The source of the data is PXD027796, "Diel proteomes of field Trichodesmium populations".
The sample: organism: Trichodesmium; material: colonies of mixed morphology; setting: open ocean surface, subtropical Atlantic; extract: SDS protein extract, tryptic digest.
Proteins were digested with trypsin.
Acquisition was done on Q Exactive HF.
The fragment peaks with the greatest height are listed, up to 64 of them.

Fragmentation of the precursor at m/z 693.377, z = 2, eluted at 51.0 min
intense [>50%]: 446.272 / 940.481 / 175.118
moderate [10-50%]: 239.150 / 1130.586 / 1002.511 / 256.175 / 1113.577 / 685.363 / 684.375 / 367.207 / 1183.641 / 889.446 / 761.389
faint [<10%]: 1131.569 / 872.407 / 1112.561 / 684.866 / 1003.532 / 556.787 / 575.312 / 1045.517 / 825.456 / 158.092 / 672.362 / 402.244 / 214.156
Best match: VRQLQAEDATVR [confident]
Monoisotopic mass: 1384.7423 Da | Share of listed intensity explained: 82% | Backbone bonds with an ion: 8 of 11 | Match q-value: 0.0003 | Order not fixed by the main ion series: V1-R2, A6-E7, A9-T10
Peak assignments:
mz,ion
158.09,y1-17
175.12,y1
239.15,b2-17
256.18,b2
367.21,b3-17
446.27,y4
556.79,b10^2+
684.38,prec-18^2+
684.87,prec-17^2+
761.39,y7
825.46,b7
872.41,y8-17
889.45,y8
940.48,b8
1002.51,y9
1112.56,b10
1130.59,y10